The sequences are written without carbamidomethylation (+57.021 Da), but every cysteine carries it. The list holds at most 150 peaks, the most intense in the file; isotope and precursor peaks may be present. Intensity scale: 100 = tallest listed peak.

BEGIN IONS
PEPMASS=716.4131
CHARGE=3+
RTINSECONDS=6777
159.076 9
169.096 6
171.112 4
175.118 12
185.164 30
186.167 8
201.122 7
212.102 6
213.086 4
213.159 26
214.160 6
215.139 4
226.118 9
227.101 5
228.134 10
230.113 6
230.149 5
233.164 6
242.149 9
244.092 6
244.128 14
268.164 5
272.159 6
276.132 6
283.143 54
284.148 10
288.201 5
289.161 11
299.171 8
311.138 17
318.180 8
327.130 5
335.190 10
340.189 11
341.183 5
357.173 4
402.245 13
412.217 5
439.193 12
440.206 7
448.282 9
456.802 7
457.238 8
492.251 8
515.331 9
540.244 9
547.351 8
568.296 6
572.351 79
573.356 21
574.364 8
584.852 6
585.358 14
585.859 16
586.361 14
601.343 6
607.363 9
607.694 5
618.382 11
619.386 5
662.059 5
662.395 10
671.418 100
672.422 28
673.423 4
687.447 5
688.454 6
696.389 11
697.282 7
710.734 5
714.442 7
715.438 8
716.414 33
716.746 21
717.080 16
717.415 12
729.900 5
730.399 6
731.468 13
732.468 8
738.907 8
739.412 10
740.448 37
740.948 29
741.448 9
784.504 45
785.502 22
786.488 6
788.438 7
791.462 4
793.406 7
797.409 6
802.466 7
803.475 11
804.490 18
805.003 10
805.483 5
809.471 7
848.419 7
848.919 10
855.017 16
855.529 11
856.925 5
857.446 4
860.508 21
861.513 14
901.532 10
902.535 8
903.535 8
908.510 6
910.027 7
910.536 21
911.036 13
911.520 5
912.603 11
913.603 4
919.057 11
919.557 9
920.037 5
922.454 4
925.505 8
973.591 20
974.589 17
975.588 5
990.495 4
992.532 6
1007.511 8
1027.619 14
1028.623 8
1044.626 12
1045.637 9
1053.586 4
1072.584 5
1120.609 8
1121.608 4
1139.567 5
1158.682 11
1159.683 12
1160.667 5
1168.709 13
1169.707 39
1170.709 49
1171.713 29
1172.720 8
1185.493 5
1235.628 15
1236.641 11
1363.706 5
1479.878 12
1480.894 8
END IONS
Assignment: YFQTKPELLDKIVGLLGGR
Assignment confidence: near certain, 99%
Other candidates: -
Error: +1.1 ppm
Matched intensity: 59%
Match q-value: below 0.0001
Protein: ATP-dependent zinc metalloprotease FtsH (ftsH, A0ABN3ZFS3)
Location: 464-482
Precursor neutral mass: 2146.217 Da
Order not fixed by the main ion series: P6-L8
Peak labels: y1 (175.118); y3 (289.161); y4 (402.245); y5 (515.331); y6 (572.351); y7 (671.418); y8 (784.504); y9 (912.603); y9²⁺ (456.802); y10 (1027.619); y14 (1479.878); y14²⁺ (740.448); y15²⁺ (804.490); y16²⁺ (855.017); y17²⁺ (919.057); y18³⁺ (662.059); b2 (311.138); b3 (439.193); b4 (540.244); b8 (1007.511); b9 (1120.609); b10 (1235.628); b11 (1363.706); b12²⁺ (738.907); b13²⁺ (788.438); y9-NH3²⁺ (448.282); y12-H2O²⁺ (618.382); y17-H2O²⁺ (910.027); y17-NH3²⁺ (910.536); b8-NH3 (990.495); b12-H2O²⁺ (729.900); b12-NH3²⁺ (730.399); a2 (283.143); precursor-NH3³⁺ (710.734); precursor³⁺ (716.414); internal GL (171.112); internal IV-CO (185.164); internal QT-H2O (212.102); internal IV (213.159); internal PE (227.101); internal LGG (228.134); internal QT (230.113); internal TK (230.149); internal DK (244.128); internal FQ (276.132); internal PEL (340.189); internal PELLD (568.296); internal PELLDK (696.389); internal IV-CO iso1 (186.167); internal IV iso1 (214.160); a2 iso1 (284.148); y6 iso1 (573.356); y6 iso2 (574.364); y18³⁺ iso1 (662.395); y7 iso1 (672.422); y7 iso2 (673.423); precursor³⁺ iso1 (716.746); precursor³⁺ iso2 (717.080); precursor³⁺ iso3 (717.415); b12²⁺ iso1 (739.412); y14²⁺ iso1 (740.948); y14²⁺ iso2 (741.448); y8 iso1 (785.502); y17-NH3²⁺ iso1 (911.036); y9 iso1 (913.603); y17²⁺ iso1 (919.557); y10 iso1 (1028.623); b9 iso1 (1121.608); b10 iso1 (1236.641); y14 iso1 (1480.894)

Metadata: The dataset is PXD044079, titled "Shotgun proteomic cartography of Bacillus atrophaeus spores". Species sampled: Bacillus atrophaeus ATCC 9372. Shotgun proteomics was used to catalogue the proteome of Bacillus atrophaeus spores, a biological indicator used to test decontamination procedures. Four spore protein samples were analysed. Sample details: strain: ATCC 9372; material: spores; extract: SDS-PAGE single band, trypsin digest. The peptides come from proteins digested with trypsin. The instrument was Q Exactive HF.